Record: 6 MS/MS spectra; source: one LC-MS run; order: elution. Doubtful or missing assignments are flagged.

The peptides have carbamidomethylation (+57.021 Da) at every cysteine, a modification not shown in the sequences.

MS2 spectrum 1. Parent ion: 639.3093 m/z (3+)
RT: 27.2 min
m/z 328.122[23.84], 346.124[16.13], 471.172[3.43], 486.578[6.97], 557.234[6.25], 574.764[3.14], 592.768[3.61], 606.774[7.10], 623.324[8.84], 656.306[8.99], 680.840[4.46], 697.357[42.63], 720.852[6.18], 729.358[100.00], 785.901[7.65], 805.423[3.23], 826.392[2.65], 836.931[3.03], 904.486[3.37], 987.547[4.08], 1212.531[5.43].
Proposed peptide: DETLPDEEGM(+15.99)NRPAVVK
Match confidence: 90%
Other contenders: n/a
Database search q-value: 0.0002
What each peak is:
| m/z | ion |
|---|---|
| 346.124 | b3 |
| 471.172 | int. PDEE |
| 623.324 | y11 2+ |
| 680.840 | y12 2+ |
| 697.357 | y13-CH4SO 2+ |
| 720.852 | y13-NH3 2+ |
| 729.358 | y13 2+ |
| 785.901 | y14 2+ |
| 987.547 | y9 |

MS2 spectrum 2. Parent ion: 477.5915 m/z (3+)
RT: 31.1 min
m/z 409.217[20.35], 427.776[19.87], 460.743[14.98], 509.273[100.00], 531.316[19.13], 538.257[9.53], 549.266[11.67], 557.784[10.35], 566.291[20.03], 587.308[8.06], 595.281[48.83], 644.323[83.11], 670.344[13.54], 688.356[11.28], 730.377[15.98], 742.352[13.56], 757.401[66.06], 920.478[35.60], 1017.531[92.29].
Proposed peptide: TVVNPYIHFGQR
Match confidence: 90%
Other contenders: n/a
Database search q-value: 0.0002
What each peak is:
| m/z | ion |
|---|---|
| 460.743 | y7 2+ |
| 509.273 | y8 2+ |
| 566.291 | y9 2+ |
| 644.323 | y5 |
| 920.478 | y7 |
| 1017.531 | y8 |

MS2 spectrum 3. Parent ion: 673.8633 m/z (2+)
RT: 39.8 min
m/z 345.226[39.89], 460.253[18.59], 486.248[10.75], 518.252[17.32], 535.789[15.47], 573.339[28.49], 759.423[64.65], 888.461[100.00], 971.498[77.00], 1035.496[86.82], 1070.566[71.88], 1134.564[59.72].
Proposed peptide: VLVM(+15.99)EWIDGIR
Match confidence: 99%
Other contenders: n/a
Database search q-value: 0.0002
What each peak is:
| m/z | ion |
|---|---|
| 345.226 | y3 |
| 460.253 | y4 |
| 518.252 | y8 2+ |
| 573.339 | y5 |
| 759.423 | y6 |
| 888.461 | y7 |
| 971.498 | y8-CH4SO |
| 1035.496 | y8 |
| 1070.566 | y9-CH4SO |
| 1134.564 | y9 |

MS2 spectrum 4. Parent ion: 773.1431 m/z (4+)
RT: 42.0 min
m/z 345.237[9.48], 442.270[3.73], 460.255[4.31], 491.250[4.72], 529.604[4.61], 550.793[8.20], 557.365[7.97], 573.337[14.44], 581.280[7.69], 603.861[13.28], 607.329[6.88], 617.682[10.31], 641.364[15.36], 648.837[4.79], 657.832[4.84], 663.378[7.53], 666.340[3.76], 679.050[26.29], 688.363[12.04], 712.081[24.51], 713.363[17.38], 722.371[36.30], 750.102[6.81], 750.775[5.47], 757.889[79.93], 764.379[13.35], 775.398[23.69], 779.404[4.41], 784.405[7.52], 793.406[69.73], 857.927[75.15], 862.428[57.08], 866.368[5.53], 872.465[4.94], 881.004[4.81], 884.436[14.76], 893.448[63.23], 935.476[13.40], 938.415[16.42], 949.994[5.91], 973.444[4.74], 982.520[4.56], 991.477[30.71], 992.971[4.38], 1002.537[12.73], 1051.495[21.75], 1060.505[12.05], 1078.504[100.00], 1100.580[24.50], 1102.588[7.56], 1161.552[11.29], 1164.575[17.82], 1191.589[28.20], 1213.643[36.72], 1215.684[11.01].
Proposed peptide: LNLPTHHSEAITEAAEALLSESSDIDAVR
Match confidence: 99%
Other contenders: n/a
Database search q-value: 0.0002
What each peak is:
| m/z | ion |
|---|---|
| 460.255 | y4 |
| 573.337 | y5 |
| 607.329 | b11 2+ |
| 648.837 | b12-H2O 2+ |
| 688.363 | y6 |
| 713.363 | b13-H2O 2+ |
| 722.371 | b13 2+ |
| 757.889 | b14 2+ |
| 775.398 | y7 |
| 779.404 | y15-H2O 2+ |
| 784.405 | b15-H2O 2+ |
| 793.406 | b15 2+ |
| 857.927 | b16 2+ |
| 862.428 | y8 |
| 884.436 | b17-H2O 2+ |
| 893.448 | b17 2+ |
| 949.994 | b18 2+ |
| 991.477 | y9 |
| 1060.505 | y10-H2O |
| 1078.504 | y10 |
| 1191.589 | y11 |
| 1213.643 | b11 |

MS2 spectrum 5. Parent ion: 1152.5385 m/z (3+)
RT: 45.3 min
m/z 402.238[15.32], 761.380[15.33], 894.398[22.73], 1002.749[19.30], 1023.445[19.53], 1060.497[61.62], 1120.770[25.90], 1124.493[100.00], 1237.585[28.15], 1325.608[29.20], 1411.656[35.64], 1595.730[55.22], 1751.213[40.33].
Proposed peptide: GLDAYGLATLDSFTFSGSGPSSSLTEEDM(+15.99)TNLR
Match confidence: 90%
Other contenders: n/a
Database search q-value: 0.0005
What each peak is:
| m/z | ion |
|---|---|
| 402.238 | y3 |
| 761.380 | b8 |
| 894.398 | y7 |
| 1023.445 | y8 |
| 1060.497 | y9-CH4SO |
| 1124.493 | y9 |
| 1237.585 | y10 |
| 1411.656 | y12 |
| 1595.730 | y14 |

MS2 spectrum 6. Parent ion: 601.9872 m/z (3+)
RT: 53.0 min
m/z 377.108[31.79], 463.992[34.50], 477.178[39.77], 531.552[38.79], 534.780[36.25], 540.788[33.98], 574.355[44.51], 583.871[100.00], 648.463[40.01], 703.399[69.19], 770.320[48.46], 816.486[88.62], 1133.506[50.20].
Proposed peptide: DVDM(+15.99)VIEAVIENISLK
Match confidence: 60%
Other contenders: n/a
What each peak is:
| m/z | ion |
|---|---|
| 574.355 | y5 |
| 703.399 | y6 |
| 816.486 | y7 |

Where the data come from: Biological source: Arabidopsis thaliana. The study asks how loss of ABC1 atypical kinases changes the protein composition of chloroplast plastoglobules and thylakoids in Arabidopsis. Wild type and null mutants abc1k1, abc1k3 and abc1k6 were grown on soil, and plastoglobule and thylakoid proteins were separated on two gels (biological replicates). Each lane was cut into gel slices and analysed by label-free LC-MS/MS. The sample: strain: Col-0; time: 2.5 weeks growth; medium: soil, 16 hour photoperiod. Peptides were produced with trypsin as the protease. MS/MS acquired on Q Exactive.